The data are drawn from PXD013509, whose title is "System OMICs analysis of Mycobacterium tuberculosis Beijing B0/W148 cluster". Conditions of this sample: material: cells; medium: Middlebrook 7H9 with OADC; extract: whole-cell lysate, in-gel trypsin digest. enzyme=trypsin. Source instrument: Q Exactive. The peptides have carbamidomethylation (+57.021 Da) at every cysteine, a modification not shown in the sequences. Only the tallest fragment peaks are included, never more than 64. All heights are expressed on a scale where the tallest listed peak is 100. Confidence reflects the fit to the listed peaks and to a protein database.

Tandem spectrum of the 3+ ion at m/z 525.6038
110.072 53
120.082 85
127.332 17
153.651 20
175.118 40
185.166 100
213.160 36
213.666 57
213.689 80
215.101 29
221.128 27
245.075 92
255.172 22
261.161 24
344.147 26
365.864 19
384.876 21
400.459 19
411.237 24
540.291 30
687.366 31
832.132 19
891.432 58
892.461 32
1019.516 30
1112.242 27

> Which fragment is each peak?
175.118: y1 +R, 540.291: y4 +EVH, 687.366: y5 +F, 891.432: y7 +GF, 1019.516: y8 +Q, 213.160: b2 +IV, 185.166: a2, 215.101: int(VD), 344.147: int(VDE), 110.072: imm. H, 120.082: imm. F

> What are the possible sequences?
IVDEVQGFFEVHR
Certainty: confident
Competing matches: n/a

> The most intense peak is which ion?
m/z 185.166 is due to a2, that is, the first 2 residues (IV), charge 1+, minus CO.

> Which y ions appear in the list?
y1, y4, y5, y7 and y8.